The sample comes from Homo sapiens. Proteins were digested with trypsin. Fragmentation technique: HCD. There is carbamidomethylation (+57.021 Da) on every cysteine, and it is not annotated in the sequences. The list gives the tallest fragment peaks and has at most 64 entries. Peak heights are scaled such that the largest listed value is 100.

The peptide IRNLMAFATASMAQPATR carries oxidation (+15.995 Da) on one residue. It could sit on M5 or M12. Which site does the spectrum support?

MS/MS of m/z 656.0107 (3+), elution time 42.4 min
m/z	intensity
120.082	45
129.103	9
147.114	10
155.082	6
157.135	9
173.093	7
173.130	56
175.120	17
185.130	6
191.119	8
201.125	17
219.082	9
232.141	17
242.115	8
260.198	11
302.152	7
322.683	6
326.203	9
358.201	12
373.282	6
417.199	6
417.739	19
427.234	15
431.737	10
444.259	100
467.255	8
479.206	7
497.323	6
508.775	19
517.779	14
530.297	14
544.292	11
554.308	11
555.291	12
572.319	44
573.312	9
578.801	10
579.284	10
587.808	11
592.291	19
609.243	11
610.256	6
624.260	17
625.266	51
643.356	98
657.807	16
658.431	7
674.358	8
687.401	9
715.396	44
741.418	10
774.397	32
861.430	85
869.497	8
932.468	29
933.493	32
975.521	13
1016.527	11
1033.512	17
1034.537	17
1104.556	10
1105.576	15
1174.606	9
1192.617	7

The modification sits at M5, so the peptide is IRNLM[Oxidation]AFATASMAQPATR. Ion(s) b6 at 715.396, y7 at 774.397 and y8 at 861.430: match for M5, no match for M12.

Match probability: 0.99
Assignments: immonium F = 120.082 | internal-AT-H2O = 155.082 | internal-AT = 173.093 | y1 = 175.120 | internal-M[Oxidation]A = 219.082 | b5^2 = 322.683 | b6^2 = 358.201 | y4-NH3 = 427.234 | b7^2 = 431.737 | y4 = 444.259 | b8^2 = 467.255 | b4 = 497.323 | b9-H2O^2 = 508.775 | b9^2 = 517.779 | b10-H2O^2 = 544.292 | y5-H2O = 554.308 | y5-NH3 = 555.291 | y5 = 572.319 | b11-H2O^2 = 587.808 | y6 = 643.356 | a6 = 687.401 | b6 = 715.396 | y7 = 774.397 | y8 = 861.430 | y9 = 932.468 | y10 = 1033.512 | y11 = 1104.556 | b11-H2O = 1174.606 | b11 = 1192.617